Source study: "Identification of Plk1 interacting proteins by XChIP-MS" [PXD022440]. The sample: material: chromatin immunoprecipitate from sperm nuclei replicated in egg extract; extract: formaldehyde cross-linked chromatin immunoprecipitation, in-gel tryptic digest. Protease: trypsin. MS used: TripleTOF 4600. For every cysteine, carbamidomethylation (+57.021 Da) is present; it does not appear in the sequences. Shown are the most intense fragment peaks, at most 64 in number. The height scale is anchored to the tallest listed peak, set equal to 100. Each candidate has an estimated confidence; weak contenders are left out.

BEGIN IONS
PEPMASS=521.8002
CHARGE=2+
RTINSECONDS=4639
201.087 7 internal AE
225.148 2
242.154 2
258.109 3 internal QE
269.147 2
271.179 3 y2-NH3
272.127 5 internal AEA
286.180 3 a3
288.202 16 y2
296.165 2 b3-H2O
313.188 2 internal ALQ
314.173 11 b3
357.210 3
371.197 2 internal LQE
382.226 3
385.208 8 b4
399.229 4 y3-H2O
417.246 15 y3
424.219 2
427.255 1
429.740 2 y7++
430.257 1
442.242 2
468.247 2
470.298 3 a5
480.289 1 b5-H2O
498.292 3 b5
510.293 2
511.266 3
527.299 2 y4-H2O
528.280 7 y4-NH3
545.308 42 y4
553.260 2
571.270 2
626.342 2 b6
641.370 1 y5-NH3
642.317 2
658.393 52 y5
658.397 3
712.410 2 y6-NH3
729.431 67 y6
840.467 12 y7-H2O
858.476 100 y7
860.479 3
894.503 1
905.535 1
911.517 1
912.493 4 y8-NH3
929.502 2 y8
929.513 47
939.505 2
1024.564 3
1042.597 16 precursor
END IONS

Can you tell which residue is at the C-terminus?
R, arginine.

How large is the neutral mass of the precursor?
1041.586 Da; that is (m/z − 1.00728) times 2.

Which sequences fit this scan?
LAEALQELR
Est. probability: 0.99